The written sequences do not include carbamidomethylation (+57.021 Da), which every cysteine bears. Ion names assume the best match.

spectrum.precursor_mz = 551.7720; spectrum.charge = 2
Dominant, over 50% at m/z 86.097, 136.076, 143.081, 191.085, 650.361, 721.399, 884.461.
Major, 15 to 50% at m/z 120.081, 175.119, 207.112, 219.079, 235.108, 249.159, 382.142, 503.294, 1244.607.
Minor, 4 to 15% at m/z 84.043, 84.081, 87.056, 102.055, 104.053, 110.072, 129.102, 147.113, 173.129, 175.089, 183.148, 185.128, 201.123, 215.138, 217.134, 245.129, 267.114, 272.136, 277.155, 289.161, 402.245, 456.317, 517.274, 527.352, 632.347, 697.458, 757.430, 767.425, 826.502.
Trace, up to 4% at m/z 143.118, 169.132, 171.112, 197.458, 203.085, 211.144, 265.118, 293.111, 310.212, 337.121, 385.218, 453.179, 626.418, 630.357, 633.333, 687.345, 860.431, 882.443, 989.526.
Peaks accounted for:
y1 175.12
y2 289.16
y3 402.25
y4 503.29
y5 650.36
y6 721.40
y7 884.46
b2 219.08
b3 382.14
b4 453.18
y2-NH3 272.14
y3-NH3 385.22
y5-H2O 632.35
y5-NH3 633.33
a2 191.09
internal YA-CO 207.11
internal TL 215.14
internal YA 235.11
imm L/I 86.10
imm N 87.06
imm M 104.05
imm F 120.08
imm Y 136.08
Proposed sequence: SMYAFTLNR
Assignment confidence: confident
Modifications: none
Elemental formula: C49H75N13O14S
Calculated monoisotopic mass: 1101.5277 Da
Precursor mass error: +1.6 ppm
Intensity explained: 69%
Cleavages seen: 7 of 8
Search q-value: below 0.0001
Order taken from the database: S1-M2

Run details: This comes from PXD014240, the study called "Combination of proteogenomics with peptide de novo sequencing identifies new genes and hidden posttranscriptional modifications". Organism(s): Sordaria macrospora. The proteins underwent trypsin digestion.